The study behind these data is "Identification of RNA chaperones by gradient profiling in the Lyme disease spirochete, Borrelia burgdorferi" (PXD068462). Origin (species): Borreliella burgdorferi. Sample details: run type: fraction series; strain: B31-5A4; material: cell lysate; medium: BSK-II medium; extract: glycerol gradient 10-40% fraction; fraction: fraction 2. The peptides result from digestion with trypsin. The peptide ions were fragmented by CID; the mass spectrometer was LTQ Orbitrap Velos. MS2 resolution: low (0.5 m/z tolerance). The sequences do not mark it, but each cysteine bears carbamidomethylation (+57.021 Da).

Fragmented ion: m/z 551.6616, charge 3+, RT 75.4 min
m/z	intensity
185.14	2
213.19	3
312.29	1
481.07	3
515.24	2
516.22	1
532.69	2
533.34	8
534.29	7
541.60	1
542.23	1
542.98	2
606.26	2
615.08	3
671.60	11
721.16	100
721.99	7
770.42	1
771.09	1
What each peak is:
ion	m/z
y10^2+	615.08
y11^2+ +I	671.60
y12^2+ +V	721.16
y12^3+	481.07
b2 +LV	213.19
a2	185.14
Possible identities:
1. LVVIQPWDKSILNK, probability 0.90
Theoretical neutral mass: 1651.9661 Da
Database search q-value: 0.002
Protein: Ribosome-recycling factor (frr, O51147)
Protein positions: 63-76
Stretches of unproven order: L1-V2, Q5-K14